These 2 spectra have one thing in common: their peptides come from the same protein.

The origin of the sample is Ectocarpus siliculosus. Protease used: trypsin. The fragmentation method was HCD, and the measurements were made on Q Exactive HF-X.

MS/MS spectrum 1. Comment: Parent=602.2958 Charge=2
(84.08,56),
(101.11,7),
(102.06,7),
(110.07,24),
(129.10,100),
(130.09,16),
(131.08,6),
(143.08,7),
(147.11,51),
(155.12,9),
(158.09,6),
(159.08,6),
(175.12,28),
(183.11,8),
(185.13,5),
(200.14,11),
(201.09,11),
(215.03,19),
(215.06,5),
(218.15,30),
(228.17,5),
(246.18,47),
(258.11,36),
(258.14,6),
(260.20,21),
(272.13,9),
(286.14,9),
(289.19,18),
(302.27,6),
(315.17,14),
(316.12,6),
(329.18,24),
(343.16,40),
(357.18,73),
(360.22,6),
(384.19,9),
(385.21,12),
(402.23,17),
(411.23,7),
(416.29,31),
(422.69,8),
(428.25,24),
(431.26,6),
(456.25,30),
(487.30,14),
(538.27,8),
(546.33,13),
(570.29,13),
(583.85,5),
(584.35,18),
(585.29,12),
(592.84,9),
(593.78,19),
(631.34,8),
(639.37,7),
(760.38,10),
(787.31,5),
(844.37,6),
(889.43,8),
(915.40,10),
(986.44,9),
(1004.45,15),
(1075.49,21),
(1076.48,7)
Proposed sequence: KADEEAEAAAAK [99%]
Fragment annotation: 84.08 = imm K-17, 101.11 = a(1), 102.06 = imm E, 129.10 = y(1)-18, 130.09 = y(1)-17, 147.11 = y(1), 183.11 = b(2)-17, 200.14 = b(2), 218.15 = y(2), 272.13 = internal AEA, 289.19 = y(3), 315.17 = b(3), 316.12 = internal ADE, 343.16 = internal AEAA, 360.22 = y(4), 422.69 = b(8)^2, 431.26 = y(5), 593.78 = precursor-17^2, 631.34 = y(7), 760.38 = y(8), 844.37 = b(8), 889.43 = y(9), 915.40 = b(9), 986.44 = b(10), 1004.45 = y(10), 1075.49 = y(11)

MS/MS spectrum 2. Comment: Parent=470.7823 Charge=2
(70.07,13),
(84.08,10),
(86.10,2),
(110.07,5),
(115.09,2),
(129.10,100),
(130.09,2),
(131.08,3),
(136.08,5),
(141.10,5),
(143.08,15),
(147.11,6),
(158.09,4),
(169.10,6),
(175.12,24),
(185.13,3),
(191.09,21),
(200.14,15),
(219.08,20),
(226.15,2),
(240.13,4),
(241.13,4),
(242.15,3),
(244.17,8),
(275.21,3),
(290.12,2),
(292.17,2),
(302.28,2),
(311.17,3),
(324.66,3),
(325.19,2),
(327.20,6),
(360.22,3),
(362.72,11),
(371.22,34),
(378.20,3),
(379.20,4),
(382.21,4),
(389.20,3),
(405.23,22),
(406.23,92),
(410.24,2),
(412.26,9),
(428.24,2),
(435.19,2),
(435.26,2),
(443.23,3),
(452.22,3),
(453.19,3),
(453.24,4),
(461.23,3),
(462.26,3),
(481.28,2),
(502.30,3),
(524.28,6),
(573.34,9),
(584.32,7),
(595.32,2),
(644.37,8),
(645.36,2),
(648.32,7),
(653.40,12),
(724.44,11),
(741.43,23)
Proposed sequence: KAPAAAAAAAK [98%]
Fragment annotation: 70.07 = imm P, 84.08 = imm K-17, 129.10 = y(1)-18, 130.09 = y(1)-17, 147.11 = y(1), 200.14 = b(2), 360.22 = y(4), 371.22 = y(9)^2, 502.30 = y(6), 573.34 = y(7), 644.37 = y(8), 741.43 = y(9)

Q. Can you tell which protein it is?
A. Uncharacterized protein (Esi_0187_0032, D7FP83).

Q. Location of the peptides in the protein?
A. KADEEAEAAAAK (205-216), KAPAAAAAAAK (237-247).

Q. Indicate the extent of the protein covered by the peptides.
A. Residues covered: 23; residues in the protein: 260; coverage: 9%.